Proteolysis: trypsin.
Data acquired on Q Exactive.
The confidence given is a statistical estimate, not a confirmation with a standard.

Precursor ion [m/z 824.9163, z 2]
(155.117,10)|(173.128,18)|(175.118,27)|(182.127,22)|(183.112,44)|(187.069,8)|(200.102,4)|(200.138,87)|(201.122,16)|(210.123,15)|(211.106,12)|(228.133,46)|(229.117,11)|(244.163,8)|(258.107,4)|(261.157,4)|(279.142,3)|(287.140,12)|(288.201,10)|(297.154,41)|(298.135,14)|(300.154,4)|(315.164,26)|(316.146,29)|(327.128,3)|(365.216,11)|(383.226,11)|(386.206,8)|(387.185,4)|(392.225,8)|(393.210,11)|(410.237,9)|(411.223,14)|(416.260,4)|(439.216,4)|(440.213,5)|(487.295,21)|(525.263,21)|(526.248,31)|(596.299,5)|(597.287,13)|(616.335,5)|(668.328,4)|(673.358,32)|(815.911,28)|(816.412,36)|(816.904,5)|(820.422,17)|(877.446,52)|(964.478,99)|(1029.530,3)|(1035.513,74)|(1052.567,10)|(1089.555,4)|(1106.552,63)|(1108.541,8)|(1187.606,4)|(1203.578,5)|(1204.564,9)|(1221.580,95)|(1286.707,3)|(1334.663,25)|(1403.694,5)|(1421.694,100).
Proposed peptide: QVSIDAASGFGEAQIR (0.99)
Chemical formula: C70H113N21O25
Explained intensity: 87%
Cleavages seen: 14 of 15
Measured neutral mass: 1647.818 Da
Order taken from the database: Q1-V2
Fragment ions: internal SI-CO 173.13, y1 175.12, internal SI-H2O 183.11, internal DA 187.07, internal AQ 200.10, a2 200.14, internal SI 201.12, b2-H2O 210.12, b2-NH3 211.11, b2 228.13, internal ID 229.12, internal DAA 258.11, y2 288.20, b3-H2O 297.15, b3-NH3 298.14, internal IDA 300.15, b3 315.16, internal SID 316.15, internal SIDA 387.19, b4-H2O 410.24, b4-NH3 411.22, y3 416.26, y4 487.30, b5-H2O 525.26, b5-NH3 526.25, b6-H2O 596.30, b6-NH3 597.29, y5 616.34, y6 673.36, parent-H2O++ 815.91, parent-H2O++ iso1 816.41, y7 820.42, y8 877.45, y9 964.48, y10 1035.51, y11 1106.55, y12 1221.58, y13 1334.66, y14 1421.69